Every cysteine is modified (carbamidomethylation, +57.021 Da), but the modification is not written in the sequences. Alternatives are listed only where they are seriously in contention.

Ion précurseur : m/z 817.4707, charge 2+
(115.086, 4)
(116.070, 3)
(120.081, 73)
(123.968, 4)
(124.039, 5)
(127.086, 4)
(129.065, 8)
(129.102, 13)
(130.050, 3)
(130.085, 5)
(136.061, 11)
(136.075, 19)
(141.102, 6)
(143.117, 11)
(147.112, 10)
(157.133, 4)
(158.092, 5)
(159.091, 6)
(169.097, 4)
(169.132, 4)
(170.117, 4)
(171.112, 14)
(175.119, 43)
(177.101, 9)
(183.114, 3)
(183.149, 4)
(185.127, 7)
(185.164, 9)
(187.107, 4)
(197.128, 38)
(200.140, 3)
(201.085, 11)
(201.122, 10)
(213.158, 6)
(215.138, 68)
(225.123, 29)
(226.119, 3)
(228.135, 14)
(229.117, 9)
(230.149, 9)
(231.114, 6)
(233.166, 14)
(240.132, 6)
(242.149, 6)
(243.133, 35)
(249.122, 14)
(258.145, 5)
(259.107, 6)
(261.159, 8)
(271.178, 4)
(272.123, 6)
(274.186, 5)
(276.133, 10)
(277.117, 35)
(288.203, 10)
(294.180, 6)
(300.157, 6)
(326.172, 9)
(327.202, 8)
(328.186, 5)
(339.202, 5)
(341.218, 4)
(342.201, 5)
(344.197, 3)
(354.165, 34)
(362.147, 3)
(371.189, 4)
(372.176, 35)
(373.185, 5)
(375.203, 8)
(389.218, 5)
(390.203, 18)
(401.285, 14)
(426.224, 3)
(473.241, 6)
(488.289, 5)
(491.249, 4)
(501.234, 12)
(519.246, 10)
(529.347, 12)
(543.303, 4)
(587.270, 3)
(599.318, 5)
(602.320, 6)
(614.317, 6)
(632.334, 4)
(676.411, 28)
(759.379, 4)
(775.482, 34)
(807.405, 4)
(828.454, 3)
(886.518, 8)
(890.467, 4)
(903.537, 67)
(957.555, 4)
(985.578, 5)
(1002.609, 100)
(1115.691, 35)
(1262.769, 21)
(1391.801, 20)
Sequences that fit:
1. EIEFIVQVFQLIR [99%]
Modifications: none
Bonds covered: 11 of 12
From protein: Bifunctional glutamine synthetase adenylyltransferase/adenylyl-removing enzyme (glnE, Q8XBM3)
Location: 325-337
Organism: Escherichia coli
Neutral mass: 1632.927 Da
Order not fixed by the main ion series: E1-I2
Ions assigned: 1002.609 [y8], 120.081 [F immonium], 215.138 [a2], 903.537 [y7], 175.119 [y1], 1115.691 [y9], 372.176 [b3], 277.117 [int EF], 243.133 [b2], 354.165 [b3-H2O], 775.482 [y6], 225.123 [b2-H2O], 676.411 [y5], 1262.769 [y10], 1391.801 [y11], 390.203 [int IEF], 401.285 [y3], 228.135 [int VQ], 233.166 [int FI-CO], 249.122 [int EF-CO], 501.234 [b4-H2O], 529.347 [y4], 276.133 [int FQ], 288.203 [y2], 519.246 [b4], 185.164 [int IV-CO], 261.159 [int FI], 886.518 [y7-NH3], 327.202 [int VQV], 375.203 [int QVF], 242.149 [int QL], 614.317 [b5-H2O], 259.107 [int EF-H2O], 213.158 [int IV], 985.578 [y8-NH3], 488.289 [int FIVQ], 389.218 [int FQL], 158.092 [y1-NH3], 341.218 [int IVQ], 271.178 [y2-NH3], 491.249 [a4], 632.334 [b5], 200.140 [int VQ-CO]

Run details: This one is from Escherichia coli. Protease for the digest: trypsin. Acquisition: HCD on Q Exactive.